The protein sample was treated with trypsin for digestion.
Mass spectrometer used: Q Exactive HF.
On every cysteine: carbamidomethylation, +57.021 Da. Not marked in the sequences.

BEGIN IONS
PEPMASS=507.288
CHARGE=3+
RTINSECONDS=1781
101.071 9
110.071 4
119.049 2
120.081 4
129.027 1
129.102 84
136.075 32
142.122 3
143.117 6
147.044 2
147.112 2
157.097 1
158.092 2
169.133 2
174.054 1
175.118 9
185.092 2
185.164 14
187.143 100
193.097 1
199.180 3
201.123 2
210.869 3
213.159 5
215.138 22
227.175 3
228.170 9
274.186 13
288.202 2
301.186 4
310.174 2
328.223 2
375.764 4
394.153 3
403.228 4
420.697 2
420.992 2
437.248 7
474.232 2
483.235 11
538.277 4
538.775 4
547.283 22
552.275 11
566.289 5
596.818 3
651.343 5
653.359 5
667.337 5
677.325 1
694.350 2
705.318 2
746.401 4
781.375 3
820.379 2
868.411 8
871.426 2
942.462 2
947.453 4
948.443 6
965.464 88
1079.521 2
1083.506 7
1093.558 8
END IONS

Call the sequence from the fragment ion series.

The precursor sits at m/z 507.288 with charge 3+, so the neutral mass is 1518.842 Da.

Series: y; read from: C-terminus; start: water plus a proton (19.018):
y1 175.118: +156.100 = R
y2 274.186: +99.068 = V
y3 403.228: +129.042 = E
y4 566.289: +163.061 = Y
y5 667.337: +101.048 = T
y6 781.375: +114.038 = N
y7 868.411: +87.036 = S
y8 965.464: +97.053 = P
y9 1093.558: +128.094 = K
Mass difference, last y ion to MH+: 426.29 = residues not identified by this step

Series: b; read from: N-terminus; start: a proton (1.007):
b2 215.138: +214.131 = perhaps L/I + T (order unknown)
b3 328.223: +113.085 = L/I

Joining the ladders at b 328.223 and y 1093.558: 99.08 = V

So far the sequence reads (214.131 Da)LVKPSNTYEVR, with masses in place of the unread parts. Any L could be I.

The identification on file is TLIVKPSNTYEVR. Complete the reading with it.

214.131 = TL (calculated 214.132)
Peptide mass: 1518.841 Da (calculated).

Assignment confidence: very high, 99%
Fragment assignments: {"136.08": "imm(Y)", "157.10": "internal PS-28", "158.09": "y1-17", "175.12": "y1", "185.09": "internal PS", "185.16": "internal IV-28", "187.14": "a2", "199.18": "internal LI-28", "213.16": "internal IV", "215.14": "b2", "227.18": "internal LI", "228.17": "internal VK", "274.19": "y2", "328.22": "b3", "403.23": "y3", "474.23": "y8-18^2+", "483.24": "y8^2+", "538.28": "y9-18^2+", "538.78": "y9-17^2+", "547.28": "y9^2+", "566.29": "y4", "596.82": "y10^2+", "653.36": "y11^2+", "667.34": "y5", "781.38": "y6", "868.41": "y7", "947.45": "y8-18", "948.44": "y8-17", "965.46": "y8", "1093.56": "y9"}